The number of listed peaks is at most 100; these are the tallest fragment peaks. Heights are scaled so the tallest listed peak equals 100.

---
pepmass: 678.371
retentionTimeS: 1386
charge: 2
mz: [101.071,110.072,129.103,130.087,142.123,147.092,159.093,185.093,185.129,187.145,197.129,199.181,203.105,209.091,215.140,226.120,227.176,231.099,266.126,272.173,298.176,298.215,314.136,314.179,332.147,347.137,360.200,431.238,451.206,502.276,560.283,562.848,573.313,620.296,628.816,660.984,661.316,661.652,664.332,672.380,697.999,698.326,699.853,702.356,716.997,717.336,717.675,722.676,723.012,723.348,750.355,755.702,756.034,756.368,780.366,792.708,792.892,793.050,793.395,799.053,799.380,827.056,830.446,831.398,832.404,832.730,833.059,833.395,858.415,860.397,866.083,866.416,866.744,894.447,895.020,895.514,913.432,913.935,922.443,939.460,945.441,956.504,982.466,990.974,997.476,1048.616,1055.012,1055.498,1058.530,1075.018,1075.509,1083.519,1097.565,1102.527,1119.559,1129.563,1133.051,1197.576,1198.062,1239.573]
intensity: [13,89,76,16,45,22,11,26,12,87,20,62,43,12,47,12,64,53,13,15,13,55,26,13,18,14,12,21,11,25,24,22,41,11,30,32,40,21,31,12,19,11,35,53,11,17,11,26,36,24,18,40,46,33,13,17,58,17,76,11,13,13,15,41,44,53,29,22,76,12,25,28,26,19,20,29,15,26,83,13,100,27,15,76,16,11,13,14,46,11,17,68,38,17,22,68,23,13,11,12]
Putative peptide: LLALNEEAAAGGAR, confident
Mods: none; Molecular formula: C57H98N18O20; Matched intensity: 21%; Bond coverage: 9 of 13; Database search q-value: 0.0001; Measured neutral mass: 1354.727 Da
Ion assignments:
a_2+	199.181
b_2+	227.176
b_3+	298.215
y_4+	360.200
y_5+	431.238
y_6+	502.276
y_7+	573.313
y_8+	702.356
y_9+	831.398
y_9+ iso1	832.404
y_10+	945.441
y_11+	1058.530
y_12+	1129.563

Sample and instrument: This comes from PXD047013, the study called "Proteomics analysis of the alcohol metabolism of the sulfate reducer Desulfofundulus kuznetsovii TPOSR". Species: Desulfofundulus sp. TPOSR. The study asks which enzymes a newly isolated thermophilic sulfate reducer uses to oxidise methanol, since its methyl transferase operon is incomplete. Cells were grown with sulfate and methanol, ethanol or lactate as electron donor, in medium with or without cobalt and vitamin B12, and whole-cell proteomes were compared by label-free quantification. Experimental condition: strain: TPOSR (DSM 110707); genome: GCF_011393055.1; material: cells; treatment: lactate (20 mM) as electron donor; time: mid-exponential phase. The peptides result from digestion with trypsin. Which instrument and fragmentation? Orbitrap Exploris 480 and HCD.